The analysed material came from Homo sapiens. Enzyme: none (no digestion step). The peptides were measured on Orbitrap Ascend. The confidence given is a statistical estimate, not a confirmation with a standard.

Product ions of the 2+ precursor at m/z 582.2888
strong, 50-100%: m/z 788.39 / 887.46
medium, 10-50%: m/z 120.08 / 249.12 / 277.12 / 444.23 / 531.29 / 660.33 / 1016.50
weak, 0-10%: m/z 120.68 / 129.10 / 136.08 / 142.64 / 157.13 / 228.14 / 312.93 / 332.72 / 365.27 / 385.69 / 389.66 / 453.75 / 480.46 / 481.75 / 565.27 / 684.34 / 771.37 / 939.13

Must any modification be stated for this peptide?
Modifications to report: none.

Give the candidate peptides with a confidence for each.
{"FEVQENERL": 0.99}

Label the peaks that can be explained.
y7: 887.46
y6: 788.39
b2: 277.12
a2: 249.12
y5: 660.33
immonium F: 120.08
y4: 531.29
y8: 1016.50
y7++: 444.23
y6-NH3: 771.37
y6-H2O++: 385.69
internal-VQ: 228.14

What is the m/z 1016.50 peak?
What appears at m/z 1016.50 is y8, namely the last 8 residues (EVQENERL), charge 1+.

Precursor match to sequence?
Compared with the calculated m/z (582.2882), the error amounts to +1.0 ppm.

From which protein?
Cadherin-17 (CDH17, Q12864), residues 347 to 355.